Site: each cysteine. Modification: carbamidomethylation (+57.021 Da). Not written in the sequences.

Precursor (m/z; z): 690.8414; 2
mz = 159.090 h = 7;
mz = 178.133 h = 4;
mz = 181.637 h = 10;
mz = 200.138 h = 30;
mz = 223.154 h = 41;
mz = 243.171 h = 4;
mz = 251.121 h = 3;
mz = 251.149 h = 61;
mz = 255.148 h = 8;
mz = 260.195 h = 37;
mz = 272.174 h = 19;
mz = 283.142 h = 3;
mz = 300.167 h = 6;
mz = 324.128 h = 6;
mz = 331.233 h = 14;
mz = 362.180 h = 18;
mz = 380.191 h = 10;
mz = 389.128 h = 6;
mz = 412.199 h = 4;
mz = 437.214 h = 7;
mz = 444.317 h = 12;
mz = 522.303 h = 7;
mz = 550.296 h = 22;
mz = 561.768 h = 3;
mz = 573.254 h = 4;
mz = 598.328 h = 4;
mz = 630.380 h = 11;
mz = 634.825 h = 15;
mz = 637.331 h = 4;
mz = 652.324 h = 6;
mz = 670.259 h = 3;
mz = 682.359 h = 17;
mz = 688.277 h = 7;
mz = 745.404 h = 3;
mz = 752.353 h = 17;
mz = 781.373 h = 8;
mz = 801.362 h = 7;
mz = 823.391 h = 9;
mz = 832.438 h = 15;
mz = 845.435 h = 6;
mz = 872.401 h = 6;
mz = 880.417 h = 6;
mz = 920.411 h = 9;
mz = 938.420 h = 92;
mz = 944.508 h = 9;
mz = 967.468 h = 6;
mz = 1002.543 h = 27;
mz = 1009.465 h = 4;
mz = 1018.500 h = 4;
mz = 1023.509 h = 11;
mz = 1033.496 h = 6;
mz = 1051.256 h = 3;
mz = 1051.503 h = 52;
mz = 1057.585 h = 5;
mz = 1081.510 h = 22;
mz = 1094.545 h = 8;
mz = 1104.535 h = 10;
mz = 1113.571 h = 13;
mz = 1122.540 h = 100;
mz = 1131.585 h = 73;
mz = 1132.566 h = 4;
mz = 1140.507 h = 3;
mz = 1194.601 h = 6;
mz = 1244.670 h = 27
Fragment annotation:
| m/z | ion |
|---|---|
| 652.32 | y5 |
| 781.37 | y6 |
| 967.47 | y8 |
| 1081.51 | y9 |
| 1194.60 | y10 |
| 300.17 | b2 |
| 272.17 | a2 |
| 159.09 | immonium W |
Putative peptide: WLNSVEFEQTK - probable
Precursor error: -2.8 ppm | Share of listed intensity explained: 8% | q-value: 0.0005 | Source protein: Protein SNQ2 (SNQ2, P32568) | Measured neutral mass: 1379.668 Da

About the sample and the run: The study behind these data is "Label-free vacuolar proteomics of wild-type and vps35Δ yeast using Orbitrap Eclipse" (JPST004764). Species: Saccharomyces cerevisiae. Sample details: strain: BY4741; material: isolated vacuoles; genotype: wild type; time: stationary phase. Digestion of the proteins employed trypsin. Which instrument and fragmentation? Orbitrap Eclipse and HCD.